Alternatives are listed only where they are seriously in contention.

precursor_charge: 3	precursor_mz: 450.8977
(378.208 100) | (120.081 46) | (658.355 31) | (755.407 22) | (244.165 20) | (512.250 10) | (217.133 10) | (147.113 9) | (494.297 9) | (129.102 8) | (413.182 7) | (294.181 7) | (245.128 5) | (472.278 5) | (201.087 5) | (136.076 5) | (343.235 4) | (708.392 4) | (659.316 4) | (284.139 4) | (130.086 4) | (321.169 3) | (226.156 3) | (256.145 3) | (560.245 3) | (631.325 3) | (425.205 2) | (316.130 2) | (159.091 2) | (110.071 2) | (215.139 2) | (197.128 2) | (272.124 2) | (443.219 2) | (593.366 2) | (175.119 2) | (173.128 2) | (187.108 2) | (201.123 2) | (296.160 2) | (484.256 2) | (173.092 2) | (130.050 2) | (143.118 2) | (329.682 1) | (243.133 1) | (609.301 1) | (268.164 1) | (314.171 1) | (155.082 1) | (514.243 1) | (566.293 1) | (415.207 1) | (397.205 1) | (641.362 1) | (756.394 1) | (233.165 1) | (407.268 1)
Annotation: {"y1": 147.113, "y2": 294.181, "y3": 407.268, "y4": 494.297, "y5": 593.366, "y6": 708.392, "b2": 243.133, "b3": 314.171, "y1-H2O": 129.102, "y1-NH3": 130.086, "b3-H2O": 296.160, "b4-H2O": 425.205, "a2": 215.139, "internal AEA": 272.124, "immonium F": 120.081}
Possible sequences: {"ELAEAEDVSIFK": 0.99}
Modified residues: none | Molecular formula: C60H95N13O22 | Calculated monoisotopic mass: 1349.6715 Da | Share of listed intensity explained: 26% | Neutral mass: 1349.671 Da

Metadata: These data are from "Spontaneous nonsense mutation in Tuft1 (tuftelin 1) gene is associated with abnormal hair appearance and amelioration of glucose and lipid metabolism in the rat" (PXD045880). Species of origin: Rattus norvegicus. Conditions of this sample: strain: BXH6 recombinant inbred; material: liver; genotype: Tuft1 nonsense mutant. Digest: trypsin. Instrument: Orbitrap Exploris 480 (fragmentation by HCD).